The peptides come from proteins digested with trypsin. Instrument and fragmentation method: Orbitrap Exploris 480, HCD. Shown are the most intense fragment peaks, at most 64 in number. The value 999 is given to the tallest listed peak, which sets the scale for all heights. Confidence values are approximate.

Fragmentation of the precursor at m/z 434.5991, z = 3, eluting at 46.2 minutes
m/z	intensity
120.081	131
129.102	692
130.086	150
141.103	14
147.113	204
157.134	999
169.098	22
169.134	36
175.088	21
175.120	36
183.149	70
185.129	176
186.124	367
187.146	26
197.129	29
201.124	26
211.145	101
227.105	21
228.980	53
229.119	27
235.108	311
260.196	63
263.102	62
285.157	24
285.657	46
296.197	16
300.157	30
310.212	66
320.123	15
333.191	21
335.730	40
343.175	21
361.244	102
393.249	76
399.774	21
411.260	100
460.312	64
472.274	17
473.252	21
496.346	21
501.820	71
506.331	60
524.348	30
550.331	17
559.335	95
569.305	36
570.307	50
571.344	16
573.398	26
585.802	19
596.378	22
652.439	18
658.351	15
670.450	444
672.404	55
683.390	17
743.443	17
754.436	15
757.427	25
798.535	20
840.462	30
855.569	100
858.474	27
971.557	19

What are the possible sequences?
AIDFGKPIITVK
Posterior probability: 0.99

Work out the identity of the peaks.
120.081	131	imm F
129.102	692	y1-H2O
130.086	150	y1-NH3
141.103	14	n/a
147.113	204	y1
157.134	999	a2
169.098	22	n/a
169.134	36	n/a
175.088	21	n/a
175.120	36	n/a
183.149	70	internal PI-CO
185.129	176	b2
186.124	367	internal GK
187.146	26	n/a
197.129	29	n/a
201.124	26	internal TV
211.145	101	internal PI
227.105	21	n/a
228.980	53	n/a
229.119	27	internal ID
235.108	311	internal DF-CO
260.196	63	n/a
263.102	62	internal DF
285.157	24	n/a
285.657	46	n/a
296.197	16	n/a
300.157	30	b3
310.212	66	n/a
320.123	15	internal DFG
333.191	21	internal FGK
335.730	40	y6 2+
343.175	21	n/a
361.244	102	n/a
393.249	76	n/a
399.774	21	y7 2+
411.260	100	n/a
460.312	64	y4
472.274	17	n/a
473.252	21	n/a
496.346	21	n/a
501.820	71	y9 2+
506.331	60	n/a
524.348	30	internal PIITV
550.331	17	y10-H2O 2+
559.335	95	y10 2+
569.305	36	n/a
570.307	50	n/a
571.344	16	n/a
573.398	26	y5
585.802	19	n/a
596.378	22	n/a
652.439	18	y6-H2O
658.351	15	n/a
670.450	444	y6
672.404	55	n/a
683.390	17	n/a
743.443	17	n/a
754.436	15	n/a
757.427	25	n/a
798.535	20	y7
840.462	30	n/a
855.569	100	y8
858.474	27	n/a
971.557	19	n/a